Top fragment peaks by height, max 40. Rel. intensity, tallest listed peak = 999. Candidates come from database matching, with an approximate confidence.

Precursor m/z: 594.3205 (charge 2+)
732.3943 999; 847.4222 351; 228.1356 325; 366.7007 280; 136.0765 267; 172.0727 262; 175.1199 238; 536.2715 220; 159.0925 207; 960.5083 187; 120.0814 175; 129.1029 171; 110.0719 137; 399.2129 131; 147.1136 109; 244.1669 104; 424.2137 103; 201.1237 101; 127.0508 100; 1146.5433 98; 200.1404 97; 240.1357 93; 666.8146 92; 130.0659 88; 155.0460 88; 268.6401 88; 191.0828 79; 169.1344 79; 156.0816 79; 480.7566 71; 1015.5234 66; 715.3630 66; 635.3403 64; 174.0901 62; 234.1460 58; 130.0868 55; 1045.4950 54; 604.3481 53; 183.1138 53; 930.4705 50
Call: GGIIDPVHSHR - confident
Mods: none
Molecular formula: C51H82N18O15
Precursor error: +4.8 ppm
Matched intensity: 54%
Bonds covered: 7 of 10
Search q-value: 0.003
Measured neutral mass: 1186.626 Da
Fragment ions: 175.1199 y1, 399.2129 y3, 536.2715 y4, 635.3403 y5, 732.3943 y6, 366.7007 y6++, 847.4222 y7, 424.2137 y7++, 960.5083 y8, 480.7566 y8++, 228.1356 b3, 715.3630 y6-NH3, 200.1404 a3, 110.0719 imm. H

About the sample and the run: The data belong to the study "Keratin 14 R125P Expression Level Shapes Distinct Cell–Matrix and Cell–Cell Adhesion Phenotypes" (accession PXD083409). The biological material was derived from Homo sapiens. Proteins were proteolysed with trypsin. Instrument: Q Exactive HF.